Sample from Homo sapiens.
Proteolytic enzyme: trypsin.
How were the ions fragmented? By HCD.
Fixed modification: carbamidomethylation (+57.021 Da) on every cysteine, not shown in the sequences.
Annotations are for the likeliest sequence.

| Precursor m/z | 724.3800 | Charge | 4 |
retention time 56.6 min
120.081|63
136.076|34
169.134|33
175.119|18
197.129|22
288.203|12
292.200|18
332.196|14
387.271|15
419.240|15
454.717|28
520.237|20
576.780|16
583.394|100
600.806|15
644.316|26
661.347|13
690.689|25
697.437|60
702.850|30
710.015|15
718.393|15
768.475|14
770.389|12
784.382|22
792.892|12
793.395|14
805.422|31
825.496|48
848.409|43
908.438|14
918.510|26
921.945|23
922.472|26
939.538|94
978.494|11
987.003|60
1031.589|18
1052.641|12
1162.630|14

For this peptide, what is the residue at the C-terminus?
Arginine, symbol R.

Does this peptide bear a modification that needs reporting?
No reportable modification.

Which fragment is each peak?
{"175.12": "y1 +R", "288.20": "y2 +L", "387.27": "y3 +V", "583.39": "y5 +PV", "292.20": "y5^2+", "697.44": "y6 +N", "768.48": "y7 +A", "825.50": "y8 +G", "939.54": "y9 +N", "644.32": "b5", "600.81": "b10^2+", "702.85": "b12^2+ +FG", "784.38": "b13^2+ +Y", "848.41": "b14^2+ +Q", "921.95": "b15^2+ +F", "978.49": "b16^2+ +L", "169.13": "internal PV-28", "197.13": "internal PV", "332.20": "internal ALF", "120.08": "F immonium", "136.08": "Y immonium"}

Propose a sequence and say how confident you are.
1. VRDSWKEDALFGYQFLNGANPVVLR | high

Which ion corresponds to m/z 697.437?
m/z 697.437 is y6: the last 6 residues (NPVVLR), charge 1+.

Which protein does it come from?
Polyunsaturated fatty acid lipoxygenase ALOX15 (ALOX15, P16050), residues 218 to 242.

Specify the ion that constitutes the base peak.
The annotation at m/z 583.394 is y5, which stands for the last 5 residues (PVVLR), charge 1+.

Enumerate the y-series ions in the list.
y1, y2, y3, y5, y6, y7, y8 and y9.